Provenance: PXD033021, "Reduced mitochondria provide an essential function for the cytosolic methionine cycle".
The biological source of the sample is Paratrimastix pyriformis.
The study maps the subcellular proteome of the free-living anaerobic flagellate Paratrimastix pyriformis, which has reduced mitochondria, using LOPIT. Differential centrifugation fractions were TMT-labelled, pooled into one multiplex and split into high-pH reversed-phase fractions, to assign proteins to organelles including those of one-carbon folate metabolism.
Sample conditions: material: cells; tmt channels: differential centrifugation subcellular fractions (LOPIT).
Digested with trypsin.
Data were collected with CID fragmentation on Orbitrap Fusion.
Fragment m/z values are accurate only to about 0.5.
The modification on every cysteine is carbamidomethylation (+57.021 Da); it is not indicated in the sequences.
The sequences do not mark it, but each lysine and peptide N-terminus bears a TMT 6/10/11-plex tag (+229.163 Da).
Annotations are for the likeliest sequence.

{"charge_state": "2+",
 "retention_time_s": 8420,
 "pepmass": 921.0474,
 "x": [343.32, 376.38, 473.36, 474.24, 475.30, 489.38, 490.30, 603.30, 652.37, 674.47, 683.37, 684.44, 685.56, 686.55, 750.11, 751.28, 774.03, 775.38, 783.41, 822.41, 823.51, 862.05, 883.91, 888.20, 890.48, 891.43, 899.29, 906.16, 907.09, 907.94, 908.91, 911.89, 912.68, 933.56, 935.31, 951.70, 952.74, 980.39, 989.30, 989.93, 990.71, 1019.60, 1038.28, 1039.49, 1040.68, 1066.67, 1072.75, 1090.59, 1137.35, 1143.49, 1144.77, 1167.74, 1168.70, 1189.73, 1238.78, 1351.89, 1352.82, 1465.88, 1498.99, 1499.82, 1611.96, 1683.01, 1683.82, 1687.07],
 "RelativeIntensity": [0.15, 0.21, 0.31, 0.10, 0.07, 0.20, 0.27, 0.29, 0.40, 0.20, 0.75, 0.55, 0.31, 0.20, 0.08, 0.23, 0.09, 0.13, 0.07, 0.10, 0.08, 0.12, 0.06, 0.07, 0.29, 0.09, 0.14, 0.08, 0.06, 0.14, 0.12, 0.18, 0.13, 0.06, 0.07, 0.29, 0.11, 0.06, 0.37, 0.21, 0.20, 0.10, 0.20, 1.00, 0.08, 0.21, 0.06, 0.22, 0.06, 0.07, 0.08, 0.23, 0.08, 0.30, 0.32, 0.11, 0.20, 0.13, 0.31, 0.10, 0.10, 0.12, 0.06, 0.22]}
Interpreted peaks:
* 376.38 = y(1)
* 489.38 = y(2)
* 652.37 = y(3)
* 822.41 = y(5)
* 951.70 = y(6)
* 1066.67 = y(7)
* 1167.74 = y(8)
* 1238.78 = y(9)
* 1351.89 = y(10)
* 1498.99 = y(11)
* 750.11 = y(11) 2+
* 343.32 = b(1)
* 490.30 = b(2)
* 603.30 = b(3)
* 674.47 = b(4)
* 775.38 = b(5)
* 890.48 = b(6)
* 1019.60 = b(7)
* 1090.59 = b(8)
* 1189.73 = b(9)
* 1352.82 = b(10)
* 1465.88 = b(11)
* 933.56 = y(6)-H2O
* 1072.75 = b(8)-H2O
* 891.43 = b(6) isotope
* 952.74 = y(6) isotope
* 1168.70 = y(8) isotope
* 1499.82 = y(11) isotope
Hits:
1. LFLATDEAVYLK	0.99
Molecular formula: C82[13C]8H143N15[15N]2O23 | Precursor error: +2.7 ppm | Share of listed intensity explained: 44% | Backbone bonds with an ion: 11 of 11 | Protein match: Rhamnogalacturonan II specific xylosyltransferase (PAPYR_10052, A0ABQ8UCM2) | Protein positions: 703-714 | Taxon: Paratrimastix pyriformis | Peptide ends: one end was not made by the enzyme